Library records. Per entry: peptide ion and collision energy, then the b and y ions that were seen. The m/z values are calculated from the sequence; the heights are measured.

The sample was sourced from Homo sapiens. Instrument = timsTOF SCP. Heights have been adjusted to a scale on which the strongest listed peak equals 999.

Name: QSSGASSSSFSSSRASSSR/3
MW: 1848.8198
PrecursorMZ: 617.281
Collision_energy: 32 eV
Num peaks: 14
303.130 526 b3+
462.728 639 y9++
536.263 586 y10++
579.779 73 y11++
623.295 473 y12++
666.811 599 y13++
672.295 320 b14++
710.327 999 y14++
745.845 659 y15++
774.356 346 y16++
817.872 493 y17++
838.361 133 b18++
861.388 313 y18++
1675.715 60 b18+

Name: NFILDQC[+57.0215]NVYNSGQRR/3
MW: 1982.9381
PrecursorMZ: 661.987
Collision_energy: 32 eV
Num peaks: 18
262.119 811 b2+
331.220 129 y2+
375.203 517 b3+
440.723 370 y7++
488.287 329 b4+
516.300 53 y4+
547.279 364 y9++
603.314 141 b5+
627.294 411 y10++
691.323 946 y11++
717.375 118 y6+
731.372 71 b6+
748.837 388 y12++
805.379 999 y13++
861.921 588 y14++
880.438 135 y7+
935.455 141 y15++
979.507 217 y8+

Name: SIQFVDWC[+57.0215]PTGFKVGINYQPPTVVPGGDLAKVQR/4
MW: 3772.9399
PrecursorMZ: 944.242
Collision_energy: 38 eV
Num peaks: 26
201.123 261 b2+
329.182 469 b3+
402.246 379 y3+
415.248 351 y7++
472.270 290 y9++
476.250 469 b4+
520.796 302 y10++
530.341 179 y4+
570.330 355 y11++
575.319 302 b5+
601.378 212 y5+
619.864 261 y12++
690.346 245 b6+
714.462 204 y6+
718.915 216 y14++
767.441 999 y15++
831.470 184 y16++
833.408 163 b14++
876.425 179 b7+
886.510 94 y8+
913.002 444 y17++
943.532 253 y9+
1036.456 200 b8+
1040.585 412 y10+
1055.076 281 y20++
1139.653 90 y11+

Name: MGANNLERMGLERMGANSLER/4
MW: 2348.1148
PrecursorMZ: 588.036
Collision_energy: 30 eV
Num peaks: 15
260.106 630 b3+
439.213 619 y8++
504.278 701 y4+
517.264 999 y9++
581.785 844 y10++
618.321 321 y5+
638.327 690 y11++
666.838 642 y12++
689.358 511 y6+
732.358 904 y13++
736.858 464 b13++
746.379 488 y7+
802.379 678 b14++
866.408 833 b16++
877.420 321 y8+

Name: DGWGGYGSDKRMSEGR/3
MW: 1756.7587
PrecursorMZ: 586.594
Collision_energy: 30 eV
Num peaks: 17
232.140 947 y2+
359.135 330 b3+
361.183 319 y3+
368.182 304 y6++
416.156 360 b4+
432.229 598 y7++
448.215 57 y4+
533.259 479 y9++
561.770 999 y10++
579.255 417 y5+
636.241 124 b6+
643.301 118 y11++
671.812 273 y12++
700.323 391 y13++
793.362 304 y14++
821.873 185 y15++
863.452 118 y7+

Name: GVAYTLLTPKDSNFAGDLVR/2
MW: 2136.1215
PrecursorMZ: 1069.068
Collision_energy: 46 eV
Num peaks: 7
228.134 905 b3+
387.271 437 y3+
391.198 999 b4+
605.329 562 b6+
718.413 562 b7+
819.461 983 b8+
1093.527 765 y10+

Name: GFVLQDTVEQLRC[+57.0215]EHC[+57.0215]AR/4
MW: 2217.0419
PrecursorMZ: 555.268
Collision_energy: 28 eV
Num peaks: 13
304.166 999 b3+
406.187 712 y3+
543.246 340 y4+
615.285 542 y9++
660.335 393 b6+
672.288 680 y5+
679.806 988 y10++
729.340 638 y11++
779.864 648 y12++
832.319 234 y6+
837.378 903 y13++
838.409 893 b14++
901.407 670 y14++

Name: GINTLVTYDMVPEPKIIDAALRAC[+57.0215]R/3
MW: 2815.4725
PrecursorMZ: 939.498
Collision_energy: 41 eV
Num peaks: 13
285.156 588 b3+
386.203 688 b4+
499.287 588 b5+
523.282 755 y9++
579.824 999 y10++
598.356 244 b6+
692.398 566 y12++
699.404 577 b7+
817.446 266 y7+
854.980 666 y15++
978.014 755 y17++
1110.069 111 y19++
1159.603 311 y20++

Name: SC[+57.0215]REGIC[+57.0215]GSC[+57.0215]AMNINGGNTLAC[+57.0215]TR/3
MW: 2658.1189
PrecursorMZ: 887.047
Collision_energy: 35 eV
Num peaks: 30
404.171 491 b3+
436.197 285 y3+
446.719 405 y8++
504.205 537 b9++
507.234 114 y4+
532.251 57 y10++
533.214 445 b4+
584.221 468 b10++
588.793 268 y11++
619.739 297 b11++
620.318 485 y5+
645.815 382 y12++
685.259 245 b12++
703.319 240 b6+
711.335 571 y13++
721.366 457 y6+
742.281 999 b13++
798.823 314 b14++
826.869 308 y15++
835.409 63 y7+
863.350 143 b7+
892.431 417 y8+
898.895 371 y17++
912.866 308 b17++
949.452 291 y9+
978.911 411 y18++
1007.403 137 b9+
1020.411 245 b19++
1063.495 143 y10+
1176.579 120 y11+